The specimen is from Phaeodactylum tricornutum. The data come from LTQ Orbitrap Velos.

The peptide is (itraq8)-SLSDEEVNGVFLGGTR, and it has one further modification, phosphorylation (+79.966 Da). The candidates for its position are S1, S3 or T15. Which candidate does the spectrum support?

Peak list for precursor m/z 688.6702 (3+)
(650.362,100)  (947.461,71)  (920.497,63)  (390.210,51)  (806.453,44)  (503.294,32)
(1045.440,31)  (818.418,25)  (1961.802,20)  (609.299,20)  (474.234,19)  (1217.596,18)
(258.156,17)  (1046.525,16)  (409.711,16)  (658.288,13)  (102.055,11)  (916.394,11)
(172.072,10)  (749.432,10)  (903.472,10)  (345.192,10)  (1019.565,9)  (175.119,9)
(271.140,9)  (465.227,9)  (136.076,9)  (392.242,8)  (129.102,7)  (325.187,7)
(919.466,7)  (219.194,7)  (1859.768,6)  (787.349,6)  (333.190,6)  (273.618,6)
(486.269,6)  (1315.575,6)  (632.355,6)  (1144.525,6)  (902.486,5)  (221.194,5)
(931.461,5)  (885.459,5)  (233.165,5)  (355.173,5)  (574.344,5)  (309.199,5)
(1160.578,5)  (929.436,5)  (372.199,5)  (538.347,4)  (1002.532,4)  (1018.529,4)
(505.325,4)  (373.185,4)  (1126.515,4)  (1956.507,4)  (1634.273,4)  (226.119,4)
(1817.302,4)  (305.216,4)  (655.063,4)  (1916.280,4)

For b1+ at 392.242 and b2+ at 505.325, S3 gives a match and placement on S1 gives none. Putting the modification on S3 matches y4+ at 390.210, y6+ at 650.362 and y9+ at 920.497; putting it on T15 does not. The modification sits at S3, so the peptide is (itraq8)-SLS(ph)DEEVNGVFLGGTR.

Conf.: 98%
Assigned peaks:
102.055	Imm-E
172.072	NG internal
175.119	y1+
258.156	y2-H2O+
271.140	VNG internal
305.216	intact tag
333.190	y3+
372.199	y4-H2O+
373.185	y4-NH3+
390.210	y4+
392.242	b1+
486.269	y5-NH3+
503.294	y5+
505.325	b2+
632.355	y6-H2O+
650.362	y6+
749.432	y7+
787.349	b4+
806.453	y8+
818.418	b5-H3PO4+
902.486	y9-H2O+
903.472	y9-NH3+
916.394	b5+
920.497	y9+
947.461	b6-H3PO4+
1002.532	y10-NH3+
1019.565	y10+
1045.440	b6+
1046.525	b7-H3PO4+
1160.578	b8-H3PO4+
1217.596	b9-H3PO4+
1315.575	b9+